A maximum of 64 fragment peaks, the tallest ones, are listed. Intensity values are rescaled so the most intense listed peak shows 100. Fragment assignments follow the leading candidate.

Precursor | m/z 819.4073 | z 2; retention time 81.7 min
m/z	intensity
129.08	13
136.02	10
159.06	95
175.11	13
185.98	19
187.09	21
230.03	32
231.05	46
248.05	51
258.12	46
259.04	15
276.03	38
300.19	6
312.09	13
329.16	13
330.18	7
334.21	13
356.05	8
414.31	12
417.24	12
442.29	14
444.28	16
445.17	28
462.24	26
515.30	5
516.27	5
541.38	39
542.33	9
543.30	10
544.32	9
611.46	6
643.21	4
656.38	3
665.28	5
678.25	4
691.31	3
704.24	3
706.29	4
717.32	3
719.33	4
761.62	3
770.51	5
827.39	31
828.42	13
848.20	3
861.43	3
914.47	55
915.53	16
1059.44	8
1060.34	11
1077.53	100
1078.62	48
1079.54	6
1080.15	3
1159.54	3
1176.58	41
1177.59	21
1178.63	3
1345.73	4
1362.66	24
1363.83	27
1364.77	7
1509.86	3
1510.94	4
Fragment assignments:
imm(Y): 136.02
imm(W): 159.06
y1: 175.11
a2: 248.05
b2-18: 258.12
b2: 276.03
y3-17: 312.09
y3: 329.16
y8^2: 414.31
y4: 442.29
b3-18: 444.28
b3-17: 445.17
b3: 462.24
y5: 541.38
y5 M+1: 542.33
b4-18: 543.30
y6: 656.38
b5-18: 706.29
y7: 770.51
y8: 827.39
y8 M+1: 828.42
y9: 914.47
y9 M+1: 915.53
y10-18: 1059.44
y10: 1077.53
y10 M+1: 1078.62
y11-17: 1159.54
y11: 1176.58
y11 M+1: 1177.59
y12-17: 1345.73
y12: 1362.66
y13: 1509.86
Candidate peptides:
#1 QFWVYSGNDVLGPR	confident, 99%
Modifications: none
Molecular formula: C76H108N20O21
Intensity explained: 72%
Bond coverage: 12 of 13
Neutral mass: 1636.800 Da
Order taken from the database: G12-P13

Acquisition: The sample was taken from Danio rerio. The sample was digested using trypsin. For these measurements the instrument was LTQ Orbitrap and fragmentation was done by HCD. Low-resolution MS/MS; allow 0.5 m/z on fragment masses.